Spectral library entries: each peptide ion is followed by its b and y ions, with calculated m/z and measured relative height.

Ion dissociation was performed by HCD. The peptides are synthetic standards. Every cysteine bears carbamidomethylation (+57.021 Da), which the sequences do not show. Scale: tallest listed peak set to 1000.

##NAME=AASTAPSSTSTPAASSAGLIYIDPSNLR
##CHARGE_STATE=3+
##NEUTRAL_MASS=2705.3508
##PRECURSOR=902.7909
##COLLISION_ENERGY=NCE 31
1933.0026 / 2 (y19+)
1744.9229 / 7 (y17+)
1505.7958 / 13 (y14+)
1503.6921 / 46 (b18+)
1446.6707 / 2 (b17+)
1418.7638 / 12 (y13+)
1331.7318 / 22 (y12+)
1288.6016 / 15 (b15+)
1260.6947 / 83 (y11+)
1239.1295 / 2 (y25++)
1203.6732 / 24 (y10+)
1201.5696 / 12 (b14+)
1188.6057 / 4 (y24++)
1153.0872 / 4 (y23++)
1090.5891 / 244 (y9+)
1059.4952 / 2 (b12+)
977.5051 / 400 (y8+)
962.4425 / 61 (b11+)
824.4387 / 11 (y16++)
814.4418 / 229 (y7+)
774.3629 / 18 (b9+)
701.3577 / 212 (y6+)
673.3151 / 30 (b8+)
586.3307 / 1000 (y5+)
489.2780 / 30 (y4+)
402.2459 / 15 (y3+)
402.1983 / 200 (b5+)
331.1612 / 60 (b4+)
288.2030 / 25 (y2+)
230.1135 / 18 (b3+)
175.1190 / 98 (y1+)
143.0815 / 81 (b2+)
//

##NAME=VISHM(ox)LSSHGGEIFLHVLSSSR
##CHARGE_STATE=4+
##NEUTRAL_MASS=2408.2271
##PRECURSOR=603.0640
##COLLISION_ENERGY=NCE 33
1401.7485 / 91 (y13+)
1045.5789 / 159 (y9+)
913.4814 / 212 (y17++)
898.5105 / 234 (y8+)
856.9394 / 158 (y16++)
813.4233 / 327 (y15++)
812.9113 / 102 (b15++)
785.4265 / 436 (y7+)
756.3692 / 175 (b14++)
733.0322 / 136 (y20+++)
701.3779 / 303 (y13++)
682.8350 / 275 (b13++)
658.6804 / 118 (b18+++)
648.3675 / 771 (y6+)
626.2930 / 208 (b12++)
549.2991 / 1000 (y5+)
542.6180 / 79 (y15+++)
436.2207 / 343 (b8++)
436.2150 / 343 (y4+)
393.2169 / 330 (y7++)
349.1887 / 112 (b6++)
349.1830 / 112 (y3+)
213.1598 / 178 (b2+)
175.1190 / 395 (y1+)
//

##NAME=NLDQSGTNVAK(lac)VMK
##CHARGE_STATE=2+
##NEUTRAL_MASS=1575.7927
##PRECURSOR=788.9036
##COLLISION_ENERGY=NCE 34
1349.6730 / 571 (y12+)
1106.5874 / 834 (y10+)
1019.5554 / 805 (y9+)
962.5339 / 246 (y8+)
929.4323 / 69 (b9+)
861.4863 / 345 (y7+)
830.3639 / 62 (b8+)
747.4433 / 258 (y6+)
648.3749 / 762 (y5+)
577.3378 / 604 (y4+)
558.2518 / 66 (b5+)
377.2217 / 404 (y3+)
343.1612 / 402 (b3+)
278.1533 / 540 (y2+)
228.1343 / 1000 (b2+)
147.1128 / 426 (y1+)
//

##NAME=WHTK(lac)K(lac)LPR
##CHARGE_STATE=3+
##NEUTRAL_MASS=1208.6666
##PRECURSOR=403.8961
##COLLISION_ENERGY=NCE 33
886.5356 / 49 (y6+)
825.4254 / 31 (b5+)
785.4880 / 47 (y5+)
625.3093 / 350 (b4+)
585.3719 / 282 (y4+)
512.3009 / 35 (y7++)
425.1932 / 178 (b3+)
393.2476 / 10 (y5++)
385.2558 / 358 (y3+)
324.1455 / 488 (b2+)
272.1717 / 1000 (y2+)
193.1315 / 11 (y3++)
175.1190 / 569 (y1+)
136.5895 / 46 (y2++)
//

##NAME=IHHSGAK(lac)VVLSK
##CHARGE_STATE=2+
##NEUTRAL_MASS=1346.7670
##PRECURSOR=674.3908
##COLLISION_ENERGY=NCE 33
1097.6313 / 1000 (y10+)
1001.5527 / 146 (b9+)
960.5724 / 347 (y9+)
617.8488 / 294 (y11++)
549.3193 / 642 (y10++)
451.7458 / 274 (b8++)
388.2092 / 275 (b3+)
347.2289 / 357 (y3+)
251.1503 / 832 (b2+)
234.1448 / 293 (y2+)
147.1128 / 185 (y1+)
//

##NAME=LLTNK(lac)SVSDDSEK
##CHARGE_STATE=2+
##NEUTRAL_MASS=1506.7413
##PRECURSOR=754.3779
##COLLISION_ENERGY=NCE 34
1281.5804 / 429 (y11+)
1180.5328 / 269 (y10+)
1066.4899 / 409 (y9+)
866.3738 / 1000 (y8+)
779.3417 / 342 (y7+)
680.2733 / 586 (y6+)
642.3821 / 57 (b5+)
593.2413 / 135 (y5+)
590.7700 / 26 (y10++)
533.7486 / 53 (y9++)
478.2144 / 176 (y4+)
442.2660 / 43 (b4+)
363.1874 / 196 (y3+)
328.2231 / 75 (b3+)
276.1554 / 62 (y2+)
227.1754 / 330 (b2+)
147.1128 / 77 (y1+)
//

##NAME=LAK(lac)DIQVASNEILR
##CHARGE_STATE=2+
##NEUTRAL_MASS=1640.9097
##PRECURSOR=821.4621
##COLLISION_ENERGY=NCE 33
1457.7958 / 68 (y12+)
1257.6797 / 792 (y11+)
1241.6372 / 41 (b11+)
1142.6528 / 448 (y10+)
1029.5687 / 1000 (y9+)
901.5101 / 800 (y8+)
840.4825 / 20 (b7+)
802.4418 / 885 (y7+)
741.4141 / 57 (b6+)
731.4046 / 369 (y6+)
644.3726 / 68 (y5+)
629.3435 / 27 (y11++)
613.3555 / 78 (b5+)
530.3297 / 45 (y4+)
500.2715 / 383 (b4+)
401.2871 / 96 (y3+)
385.2445 / 349 (b3+)
288.2030 / 116 (y2+)
185.1284 / 114 (b2+)
175.1190 / 288 (y1+)
//

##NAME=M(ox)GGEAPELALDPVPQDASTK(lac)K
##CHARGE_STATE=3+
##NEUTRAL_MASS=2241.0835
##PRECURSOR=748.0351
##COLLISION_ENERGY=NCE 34
1257.6321 / 71 (y11+)
1142.6052 / 297 (y10+)
1100.4928 / 128 (b11+)
1045.5524 / 42 (y9+)
985.4659 / 51 (b10+)
946.4840 / 1000 (y8+)
872.3818 / 189 (b9+)
849.4312 / 84 (y7+)
842.4436 / 65 (y15++)
801.3447 / 187 (b8+)
721.3803 / 182 (y13++)
721.3727 / 182 (y6+)
688.2607 / 283 (b7+)
606.3457 / 124 (y5+)
571.8062 / 23 (y10++)
559.2181 / 18 (b6+)
535.3086 / 79 (y4+)
473.7456 / 513 (y8++)
462.1653 / 165 (b5+)
448.2766 / 30 (y3+)
391.1282 / 71 (b4+)
347.2289 / 71 (y2+)
205.0641 / 29 (b2+)
147.1128 / 120 (y1+)
//

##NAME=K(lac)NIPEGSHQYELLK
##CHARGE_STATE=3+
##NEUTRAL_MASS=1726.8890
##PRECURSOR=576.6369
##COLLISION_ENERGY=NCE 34
1355.6227 / 20 (b11+)
1300.6532 / 200 (y11+)
1203.6005 / 95 (y10+)
1074.5579 / 162 (y9+)
1017.5364 / 39 (y8+)
930.5043 / 59 (y7+)
793.4454 / 120 (y6+)
707.3723 / 142 (y12++)
678.3149 / 47 (b11++)
665.3868 / 127 (y5+)
650.8303 / 1000 (y11++)
602.3038 / 107 (y10++)
537.7825 / 167 (y9++)
532.2620 / 17 (b9++)
509.2718 / 30 (y8++)
502.3235 / 40 (y4+)
465.7558 / 34 (y7++)
428.2504 / 304 (b3+)
373.2809 / 78 (y3+)
333.1971 / 76 (y5++)
315.1663 / 837 (b2+)
260.1969 / 157 (y2+)
147.1128 / 300 (y1+)
//

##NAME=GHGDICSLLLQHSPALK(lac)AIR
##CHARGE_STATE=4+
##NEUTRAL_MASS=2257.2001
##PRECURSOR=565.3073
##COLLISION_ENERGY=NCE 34
1064.6211 / 532 (y9+)
1004.0564 / 674 (y17++)
927.5622 / 877 (y8+)
840.5302 / 1000 (y7+)
809.9856 / 250 (y14++)
709.9276 / 393 (y12++)
672.4403 / 372 (y5+)
653.3855 / 222 (y11++)
559.3562 / 518 (y4+)
532.8142 / 270 (y9++)
480.2201 / 425 (b5+)
420.7687 / 145 (y7++)
367.1360 / 225 (b4+)
359.2401 / 310 (y3+)
288.2030 / 152 (y2+)
252.1091 / 102 (b3+)
195.0876 / 260 (b2+)
175.1190 / 663 (y1+)
//